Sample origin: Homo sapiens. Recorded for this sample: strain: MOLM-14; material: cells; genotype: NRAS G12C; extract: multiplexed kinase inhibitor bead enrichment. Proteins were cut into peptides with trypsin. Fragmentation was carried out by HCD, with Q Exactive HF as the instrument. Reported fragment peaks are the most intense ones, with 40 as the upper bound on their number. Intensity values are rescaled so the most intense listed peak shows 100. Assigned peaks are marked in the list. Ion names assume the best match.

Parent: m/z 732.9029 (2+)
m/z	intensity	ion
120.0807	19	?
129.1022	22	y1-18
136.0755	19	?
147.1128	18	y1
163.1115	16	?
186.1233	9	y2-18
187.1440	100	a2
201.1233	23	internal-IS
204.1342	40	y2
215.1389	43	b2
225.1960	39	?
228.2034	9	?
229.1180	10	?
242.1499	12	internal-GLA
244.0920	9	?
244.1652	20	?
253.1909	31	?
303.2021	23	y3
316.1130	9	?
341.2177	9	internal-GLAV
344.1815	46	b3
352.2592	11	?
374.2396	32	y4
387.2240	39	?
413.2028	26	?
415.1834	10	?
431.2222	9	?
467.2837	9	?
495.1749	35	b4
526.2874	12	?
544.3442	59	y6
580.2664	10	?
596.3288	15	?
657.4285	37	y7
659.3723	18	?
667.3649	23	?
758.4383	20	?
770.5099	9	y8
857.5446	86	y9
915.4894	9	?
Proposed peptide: TIEC[Trioxidation]ISLIGLAVGK
How sure: 90%
Molecular formula: C63H113N15O22S | Calculated monoisotopic mass: 1463.7905 Da | Explained intensity: 61% | Bonds covered: 11 of 13 | Protein match: Importin-5 (IPO5, O00410) | Residues: 557-570 | Protein's organism: Homo sapiens | Observed mass: 1463.791 Da | Residues the ladder does not order: T1-I2, G9-L10